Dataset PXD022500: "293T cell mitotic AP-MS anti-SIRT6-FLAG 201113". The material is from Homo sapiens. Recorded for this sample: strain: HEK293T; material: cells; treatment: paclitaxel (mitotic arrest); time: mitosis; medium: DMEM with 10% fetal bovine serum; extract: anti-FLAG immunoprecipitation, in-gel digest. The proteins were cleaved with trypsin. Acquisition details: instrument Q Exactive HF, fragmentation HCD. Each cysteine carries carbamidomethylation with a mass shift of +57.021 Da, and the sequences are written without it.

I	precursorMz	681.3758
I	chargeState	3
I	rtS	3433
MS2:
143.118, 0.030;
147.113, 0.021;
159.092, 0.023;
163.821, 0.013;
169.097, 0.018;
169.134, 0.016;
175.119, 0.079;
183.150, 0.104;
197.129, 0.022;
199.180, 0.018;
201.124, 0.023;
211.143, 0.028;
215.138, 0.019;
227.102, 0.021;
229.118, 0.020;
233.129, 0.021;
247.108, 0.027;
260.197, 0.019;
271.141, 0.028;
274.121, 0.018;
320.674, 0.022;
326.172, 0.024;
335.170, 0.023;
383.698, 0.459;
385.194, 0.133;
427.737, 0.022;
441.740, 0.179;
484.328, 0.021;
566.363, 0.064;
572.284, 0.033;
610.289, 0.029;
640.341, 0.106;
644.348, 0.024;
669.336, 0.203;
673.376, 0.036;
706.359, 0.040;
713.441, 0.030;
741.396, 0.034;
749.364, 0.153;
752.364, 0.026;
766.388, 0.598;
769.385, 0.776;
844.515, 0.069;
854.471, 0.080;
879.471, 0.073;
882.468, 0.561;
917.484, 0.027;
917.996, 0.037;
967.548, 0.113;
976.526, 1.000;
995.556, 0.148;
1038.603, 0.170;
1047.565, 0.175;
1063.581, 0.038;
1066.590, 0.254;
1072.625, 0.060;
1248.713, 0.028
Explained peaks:
  976.526 y8
  769.385 b7
  766.388 y6
  882.468 b8
  383.698 y6^2
  1066.590 b10
  669.336 y5
  441.740 b8^2
  1047.565 y9
  749.364 y6-17
  995.556 b9
  385.194 b7^2
  640.341 b6
  183.150 internal PL-28
  854.471 a8
  175.119 y1
  879.471 y7
  572.284 y4
  271.141 b5^2
  211.143 internal PL
  752.364 b7-17
  326.172 internal PVE
  201.124 internal VE-28
  335.170 y5^2
  320.674 b6^2
  197.129 internal PV
  229.118 internal VE
  169.097 internal AP
  169.134 internal PV-28
Candidate: ARDTPVELLAPLPPYFSR
Assignment confidence: high
Modifications: none
Mass error: +2.9 ppm
Explained intensity: 83%
Bond coverage: 11 of 17
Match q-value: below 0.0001
Protein's organism: Homo sapiens
Precursor neutral mass: 2041.106 Da
Residues the ladder does not order: A1-P5, Y15-S17